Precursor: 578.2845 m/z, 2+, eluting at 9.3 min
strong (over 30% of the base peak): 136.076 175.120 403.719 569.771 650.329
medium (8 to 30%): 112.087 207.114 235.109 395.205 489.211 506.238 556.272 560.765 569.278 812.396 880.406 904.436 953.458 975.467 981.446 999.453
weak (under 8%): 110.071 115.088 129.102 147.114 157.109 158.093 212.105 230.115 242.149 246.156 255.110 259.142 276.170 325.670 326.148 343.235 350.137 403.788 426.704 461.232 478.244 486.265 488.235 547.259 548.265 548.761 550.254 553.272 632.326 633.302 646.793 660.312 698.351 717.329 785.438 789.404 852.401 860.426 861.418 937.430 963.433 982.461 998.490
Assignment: YADRPGGYTR
Probability correct: 0.99
Mods: none; Mass error: +6.6 ppm; Matched intensity: 79%; Bond coverage: 8 of 9; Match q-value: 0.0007; Protein match: Large ribosomal subunit protein bL17 (rplQ, A0A1M6GAK4); Position in protein: 83-92; Order not fixed by the main ion series: Y1-A2
Peaks accounted for:
m/z 112.087: imm. R-17
m/z 136.076: imm. Y
m/z 157.109: y(1)-18
m/z 158.093: y(1)-17
m/z 175.120: y(1)
m/z 207.114: a(2)
m/z 212.105: int. PGG
m/z 235.109: b(2)
m/z 259.142: y(2)-17
m/z 276.170: y(2)
m/z 325.670: y(6)^2+
m/z 350.137: b(3)
m/z 395.205: y(7)-17^2+
m/z 403.719: y(7)^2+
m/z 461.232: y(8)^2+
m/z 478.244: y(4)-18
m/z 489.211: b(4)-17
m/z 506.238: b(4)
m/z 553.272: y(5)
m/z 569.278: p-18^2+
m/z 569.771: p-17^2+
m/z 633.302: y(6)-17
m/z 650.329: y(6)
m/z 660.312: b(6)
m/z 717.329: b(7)
m/z 789.404: y(7)-17
m/z 852.401: a(8)
m/z 880.406: b(8)
m/z 904.436: y(8)-17
m/z 953.458: a(9)
m/z 963.433: b(9)-18
m/z 975.467: y(9)-17
m/z 981.446: b(9)

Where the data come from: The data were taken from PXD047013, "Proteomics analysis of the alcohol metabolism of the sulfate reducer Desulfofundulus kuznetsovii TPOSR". Derived from Desulfofundulus sp. TPOSR. The sample: strain: TPOSR (DSM 110707); genome: GCF_011393055.1; material: cells; treatment: methanol (20 mM) as electron donor; time: mid-exponential phase. Cleaved with trypsin. The peptide ions were fragmented by HCD; the mass spectrometer was Orbitrap Exploris 480.